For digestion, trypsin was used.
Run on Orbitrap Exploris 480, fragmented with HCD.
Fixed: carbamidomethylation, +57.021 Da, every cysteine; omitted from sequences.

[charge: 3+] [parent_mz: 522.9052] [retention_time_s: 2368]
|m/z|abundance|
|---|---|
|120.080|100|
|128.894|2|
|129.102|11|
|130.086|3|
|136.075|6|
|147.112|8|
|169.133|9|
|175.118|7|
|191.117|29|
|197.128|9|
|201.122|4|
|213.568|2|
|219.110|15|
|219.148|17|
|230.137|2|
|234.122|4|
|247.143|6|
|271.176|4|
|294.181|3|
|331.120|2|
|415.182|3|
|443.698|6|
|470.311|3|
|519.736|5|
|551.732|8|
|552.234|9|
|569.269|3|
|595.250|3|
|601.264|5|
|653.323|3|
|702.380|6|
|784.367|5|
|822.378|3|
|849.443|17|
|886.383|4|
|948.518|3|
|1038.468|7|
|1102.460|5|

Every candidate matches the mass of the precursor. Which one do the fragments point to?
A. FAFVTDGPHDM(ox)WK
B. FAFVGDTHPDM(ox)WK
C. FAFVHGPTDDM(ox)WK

Candidate A: FAFVTDGPHDM(ox)WK.

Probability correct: 0.99
Identified fragments: 120.080 -> F immonium, 191.117 -> a2, 219.148 -> int. FV-CO, 219.110 -> b2, 129.102 -> y1-H2O, 552.234 -> y9++ isotope, 551.732 -> y9++, 147.112 -> y1, 443.698 -> y7++, 247.143 -> int. FV, 1102.460 -> y9, 519.736 -> y9-CH4SO++, 601.264 -> y10++, 886.383 -> y7, 201.122 -> int. VT, 569.269 -> y10-CH4SO++, 595.250 -> y4, 130.086 -> y1-NH3, 415.182 -> y6++